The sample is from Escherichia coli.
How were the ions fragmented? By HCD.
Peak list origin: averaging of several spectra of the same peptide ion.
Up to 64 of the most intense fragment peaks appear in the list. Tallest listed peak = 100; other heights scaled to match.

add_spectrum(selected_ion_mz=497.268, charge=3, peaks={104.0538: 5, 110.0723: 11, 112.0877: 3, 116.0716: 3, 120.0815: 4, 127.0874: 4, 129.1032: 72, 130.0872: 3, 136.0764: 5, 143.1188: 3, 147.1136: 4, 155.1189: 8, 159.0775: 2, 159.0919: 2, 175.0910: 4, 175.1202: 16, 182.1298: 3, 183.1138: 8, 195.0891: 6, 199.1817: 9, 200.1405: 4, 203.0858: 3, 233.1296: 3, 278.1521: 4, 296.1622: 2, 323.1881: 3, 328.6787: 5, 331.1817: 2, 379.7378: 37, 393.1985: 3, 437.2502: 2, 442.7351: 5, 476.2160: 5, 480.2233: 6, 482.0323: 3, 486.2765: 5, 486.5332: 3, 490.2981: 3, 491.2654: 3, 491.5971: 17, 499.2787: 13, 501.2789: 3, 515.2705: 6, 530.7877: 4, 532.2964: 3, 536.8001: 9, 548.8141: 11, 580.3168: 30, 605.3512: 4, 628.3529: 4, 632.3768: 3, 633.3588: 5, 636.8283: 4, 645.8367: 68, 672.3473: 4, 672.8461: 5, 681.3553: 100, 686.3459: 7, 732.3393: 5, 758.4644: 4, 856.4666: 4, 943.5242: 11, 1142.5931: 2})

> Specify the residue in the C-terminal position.
R = arginine.

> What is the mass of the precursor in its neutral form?
In daltons, 1488.782, from (m/z − 1.00728) × 3.

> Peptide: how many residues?
13 amino acid residues.

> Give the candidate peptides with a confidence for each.
KAMSAQDLLNSRR, almost certain

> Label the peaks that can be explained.
104.0538 -> imm M, 112.0877 -> imm R-17, 159.0775 -> internal-SA, 175.0910 -> internal-AM-28, 175.1202 -> y1, 182.1298 -> b2-18, 183.1138 -> b2-17, 200.1405 -> b2, 203.0858 -> internal-AM, 331.1817 -> b3, 379.7378 -> y6^2, 437.2502 -> y7^2, 491.2654 -> parent-18^3, 491.5971 -> parent-17^3, 501.2789 -> y8^2, 515.2705 -> y4-17, 532.2964 -> y4, 536.8001 -> y9^2, 580.3168 -> y10^2, 628.3529 -> y5-17, 636.8283 -> y11-18^2, 645.8367 -> y11^2, 672.3473 -> y12-18^2, 672.8461 -> y12-17^2, 681.3553 -> y12^2, 732.3393 -> b7, 758.4644 -> y6, 856.4666 -> y7-17

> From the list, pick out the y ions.
y1, y4, y6, y7, y8, y9, y10, y11 and y12.

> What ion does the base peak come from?
m/z 681.3553 is labelled y12^2, which refers to the last 12 residues (AMSAQDLLNSRR), charge 2+.

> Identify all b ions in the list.
b2, b3 and b7.